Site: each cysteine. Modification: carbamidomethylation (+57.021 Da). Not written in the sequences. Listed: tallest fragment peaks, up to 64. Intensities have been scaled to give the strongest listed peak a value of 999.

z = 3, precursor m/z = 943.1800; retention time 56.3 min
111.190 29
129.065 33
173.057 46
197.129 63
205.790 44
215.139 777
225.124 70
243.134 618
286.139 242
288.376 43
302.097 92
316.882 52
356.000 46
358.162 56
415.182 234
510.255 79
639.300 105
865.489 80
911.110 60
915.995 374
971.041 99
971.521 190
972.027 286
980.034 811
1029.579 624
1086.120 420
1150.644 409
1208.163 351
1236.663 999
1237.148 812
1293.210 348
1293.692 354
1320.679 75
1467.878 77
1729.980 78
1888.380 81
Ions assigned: 173.057 -> GD internal | 215.139 -> a2 | 225.124 -> b2-H2O | 243.134 -> b2 | 286.139 -> IGD internal | 302.097 -> GDE internal | 358.162 -> DEL internal | 415.182 -> IGDE internal | 510.255 -> b5-H2O | 639.300 -> b6-H2O | 865.489 -> y14²⁺ | 971.041 -> y16-H2O²⁺ | 971.521 -> y16-NH3²⁺ | 972.027 -> y16-NH3²⁺+i | 980.034 -> y16²⁺ | 1029.579 -> y17²⁺ | 1086.120 -> y18²⁺ | 1150.644 -> y19²⁺ | 1208.163 -> y20²⁺ | 1236.663 -> y21²⁺ | 1293.210 -> y22²⁺ | 1729.980 -> y14
Call: EIIGDELVQTYVYEGVEAKRIFKK
Certainty: 90%
Mods: none
Formula: C130H207N31O39
Mass error: +0.5 ppm
Source protein: Fatty acid-binding protein, intestinal (FABP2, P12104)
Organism: Homo sapiens
Order not shown by the fragments: E1-I2, Q9-T10, Y11-K24

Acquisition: Origin (species): Homo sapiens. Digestion was done with trypsin. Precursors were fragmented using HCD.